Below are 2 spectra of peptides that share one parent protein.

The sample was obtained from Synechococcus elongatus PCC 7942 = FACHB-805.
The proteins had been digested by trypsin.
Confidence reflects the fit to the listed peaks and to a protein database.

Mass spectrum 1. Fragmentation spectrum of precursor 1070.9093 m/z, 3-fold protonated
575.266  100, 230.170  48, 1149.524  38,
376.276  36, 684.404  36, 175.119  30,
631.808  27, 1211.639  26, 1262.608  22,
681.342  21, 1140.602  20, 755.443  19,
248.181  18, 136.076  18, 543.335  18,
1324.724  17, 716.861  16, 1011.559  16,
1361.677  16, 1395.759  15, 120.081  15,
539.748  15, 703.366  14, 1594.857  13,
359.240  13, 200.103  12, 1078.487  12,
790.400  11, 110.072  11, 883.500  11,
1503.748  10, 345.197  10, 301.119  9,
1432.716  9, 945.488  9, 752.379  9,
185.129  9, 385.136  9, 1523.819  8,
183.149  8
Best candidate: [TMT6plex]-EAIC[Carbamidomethyl]SC[Carbamidomethyl]QAIVAAIAQALAEQQAPVEAIR (confidence 0.90)
Matched peaks:
230.170 cleaved tag
1149.524 b8
684.404 y6
175.119 y1
1211.639 y11
1262.608 b9
1140.602 y10
755.443 y7
543.335 b3
1324.724 y12
1011.559 y9
1361.677 b10
1395.759 y13
703.366 b4
1594.857 y15
359.240 y3
200.103 int. QA
1078.487 b7
790.400 b5
883.500 y8
1503.748 b12
1432.716 b11
185.129 int. AI
1523.819 y14

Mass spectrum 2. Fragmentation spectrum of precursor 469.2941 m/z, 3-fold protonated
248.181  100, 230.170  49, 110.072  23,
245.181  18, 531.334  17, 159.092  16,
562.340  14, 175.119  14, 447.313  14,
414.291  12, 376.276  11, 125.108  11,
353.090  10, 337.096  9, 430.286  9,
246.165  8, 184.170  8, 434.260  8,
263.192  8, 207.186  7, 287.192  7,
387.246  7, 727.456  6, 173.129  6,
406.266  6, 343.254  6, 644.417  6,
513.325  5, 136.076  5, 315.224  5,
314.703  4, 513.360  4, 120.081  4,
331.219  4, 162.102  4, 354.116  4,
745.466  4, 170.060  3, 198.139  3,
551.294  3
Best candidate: [TMT6plex]-TVTITVDAK[TMT6plex] (confidence 0.99)
Matched peaks:
230.170 cleaved tag
531.334 b3
562.340 y3
447.313 y2
376.276 y1
430.286 b2
727.456 b5-H2O
644.417 b4
513.325 b3-H2O
331.219 b1
745.466 b5

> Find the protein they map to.
Gamma-glutamyl phosphate reductase (proA, Q31KX4).

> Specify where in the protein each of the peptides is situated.
EAICSCQAIVAAIAQALAEQQAPVEAIR (153-180), TVTITVDAK (242-250).

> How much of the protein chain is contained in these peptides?
37/431 residues (9%).